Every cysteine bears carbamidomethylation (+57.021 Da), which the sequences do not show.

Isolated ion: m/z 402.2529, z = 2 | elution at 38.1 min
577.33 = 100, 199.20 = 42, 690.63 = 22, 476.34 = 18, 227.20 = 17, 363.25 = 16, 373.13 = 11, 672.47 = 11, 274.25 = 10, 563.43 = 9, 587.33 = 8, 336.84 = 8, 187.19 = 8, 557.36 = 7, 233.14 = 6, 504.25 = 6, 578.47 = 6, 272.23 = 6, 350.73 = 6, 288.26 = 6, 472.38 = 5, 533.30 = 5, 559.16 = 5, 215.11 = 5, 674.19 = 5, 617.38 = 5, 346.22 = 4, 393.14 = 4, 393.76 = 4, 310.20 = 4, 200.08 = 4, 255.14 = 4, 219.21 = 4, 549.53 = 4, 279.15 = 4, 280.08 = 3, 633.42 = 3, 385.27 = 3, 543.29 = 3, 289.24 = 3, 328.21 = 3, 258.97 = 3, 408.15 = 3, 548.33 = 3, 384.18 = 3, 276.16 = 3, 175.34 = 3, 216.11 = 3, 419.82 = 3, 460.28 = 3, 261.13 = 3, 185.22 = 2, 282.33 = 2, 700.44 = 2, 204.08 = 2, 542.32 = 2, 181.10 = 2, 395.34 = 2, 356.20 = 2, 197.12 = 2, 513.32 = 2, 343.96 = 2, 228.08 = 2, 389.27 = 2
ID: LLTLSTR [0.98]
PTMs: none
Molecular formula: C35H66N10O11
Mass error: -0.0 ppm
Measured neutral mass: 802.491 Da
Matched peaks: 276.16 y2, 363.25 y3, 476.34 y4, 577.33 y5, 690.63 y6, 227.20 b2, 328.21 b3, 672.47 y6-H2O, 336.84 y6-H2O^2, 310.20 b3-H2O, 199.20 a2, 578.47 y5 isotope

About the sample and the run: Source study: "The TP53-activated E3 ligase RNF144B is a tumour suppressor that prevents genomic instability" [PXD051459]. The biological material was derived from Mus musculus. Sample details: material: oncogene-expressing (E1A, HRas G12V) mouse embryonic fibroblasts; genotype: control shRNA (Renilla); medium: DMEM with 10% FBS. Protease: trypsin. Instrument: Orbitrap Eclipse, HCD. The fragment scans are low resolution (about ±0.5 m/z).